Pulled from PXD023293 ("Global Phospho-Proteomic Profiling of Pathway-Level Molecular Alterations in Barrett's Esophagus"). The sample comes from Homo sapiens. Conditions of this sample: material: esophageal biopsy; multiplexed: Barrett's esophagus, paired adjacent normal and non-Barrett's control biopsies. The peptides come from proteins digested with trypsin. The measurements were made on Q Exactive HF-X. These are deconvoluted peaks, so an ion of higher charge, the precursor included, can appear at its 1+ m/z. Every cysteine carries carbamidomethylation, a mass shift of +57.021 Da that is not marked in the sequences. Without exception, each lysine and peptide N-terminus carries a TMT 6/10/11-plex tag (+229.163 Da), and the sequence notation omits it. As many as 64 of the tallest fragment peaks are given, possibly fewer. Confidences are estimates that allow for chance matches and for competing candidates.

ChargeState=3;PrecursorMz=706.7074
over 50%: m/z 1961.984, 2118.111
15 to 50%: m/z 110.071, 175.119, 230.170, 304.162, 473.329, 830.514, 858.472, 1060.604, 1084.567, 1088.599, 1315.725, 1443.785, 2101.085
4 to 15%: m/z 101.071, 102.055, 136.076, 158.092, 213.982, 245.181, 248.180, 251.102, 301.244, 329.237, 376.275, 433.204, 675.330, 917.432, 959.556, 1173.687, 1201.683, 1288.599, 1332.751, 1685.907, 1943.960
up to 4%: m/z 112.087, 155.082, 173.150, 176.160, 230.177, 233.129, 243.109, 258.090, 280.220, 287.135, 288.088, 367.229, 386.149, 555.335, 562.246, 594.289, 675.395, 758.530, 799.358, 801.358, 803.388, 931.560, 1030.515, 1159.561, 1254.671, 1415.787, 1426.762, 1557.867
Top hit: KQDEEINQIEEER (99%)
Modified residues: only the fixed ones | Chemical formula: C83[13C]8H150N22[15N]2O33 | Calculated mass: 2117.1006 Da | Explained intensity: 59% | Bond coverage: 10 of 12 | Neutral mass: 2117.100 Da | Order not fixed by the main ion series: K1-D3
What each peak is: y1 (175.12) | y2 (304.16) | y3 (433.20) | y4 (562.25) | y5 (675.33) | y6 (803.39) | y7 (917.43) | y8 (1030.52) | y9 (1159.56) | y10 (1288.60) | b3 (830.51) | b4 (959.56) | b5 (1088.60) | b6 (1201.68) | b7 (1315.73) | b8 (1443.79) | b10 (1685.91) | y1-NH3 (158.09) | y2-NH3 (287.14) | b8-NH3 (1426.76) | a4 (931.56) | a5 (1060.60) | a6 (1173.69) | a8 (1415.79) | precursor (2118.11) | imm Q (101.07) | imm E (102.06) | imm R-NH3 (112.09) | cleaved tag (230.17)